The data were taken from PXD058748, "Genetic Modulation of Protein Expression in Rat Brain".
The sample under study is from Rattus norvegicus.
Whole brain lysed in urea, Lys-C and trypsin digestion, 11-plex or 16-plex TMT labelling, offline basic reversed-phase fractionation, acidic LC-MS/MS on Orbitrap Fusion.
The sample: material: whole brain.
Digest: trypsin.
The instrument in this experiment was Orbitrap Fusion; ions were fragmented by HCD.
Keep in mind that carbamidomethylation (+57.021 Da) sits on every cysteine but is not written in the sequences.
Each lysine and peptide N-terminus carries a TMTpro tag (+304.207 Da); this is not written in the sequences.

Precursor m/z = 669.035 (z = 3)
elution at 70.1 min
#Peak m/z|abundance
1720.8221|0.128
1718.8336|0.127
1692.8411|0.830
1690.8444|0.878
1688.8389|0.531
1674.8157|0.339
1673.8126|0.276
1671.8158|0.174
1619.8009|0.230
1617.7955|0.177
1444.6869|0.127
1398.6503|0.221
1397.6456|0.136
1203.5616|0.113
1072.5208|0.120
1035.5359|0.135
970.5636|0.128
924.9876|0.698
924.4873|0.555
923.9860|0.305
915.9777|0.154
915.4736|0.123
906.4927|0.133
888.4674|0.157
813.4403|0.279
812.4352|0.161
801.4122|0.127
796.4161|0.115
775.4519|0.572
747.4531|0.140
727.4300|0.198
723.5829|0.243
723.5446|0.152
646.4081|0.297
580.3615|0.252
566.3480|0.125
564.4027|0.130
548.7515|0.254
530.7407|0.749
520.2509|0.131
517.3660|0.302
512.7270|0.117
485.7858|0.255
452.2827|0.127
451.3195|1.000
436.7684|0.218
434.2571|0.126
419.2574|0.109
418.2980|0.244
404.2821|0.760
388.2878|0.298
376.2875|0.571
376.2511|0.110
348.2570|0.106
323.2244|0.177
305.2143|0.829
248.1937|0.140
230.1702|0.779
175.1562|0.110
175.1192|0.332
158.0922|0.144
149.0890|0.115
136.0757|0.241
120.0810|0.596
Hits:
* VLEEMESRFEK, high, 99%
Modified residues: only the fixed ones
Molecular formula: C76[13C]14H147N17[15N]4O27S
Source protein: Protein lin-7 homolog C (Lin7c, Q792I0)
Organism: Rattus norvegicus
Observed mass: 2004.083 Da
Fragment ions: y1 (451.3195) | y2 (580.3615) | y3 (727.4300) | y5 (970.5636) | y5^2+ (485.7858) | y10^2+ (801.4122) | b1 (404.2821) | b2 (517.3660) | b3 (646.4081) | b4 (775.4519) | b5 (906.4927) | b6 (1035.5359) | a1 (376.2875) | a4 (747.4531) | internal-ESRF (520.2509) | immonium F (120.0810) | tag ion (305.2143)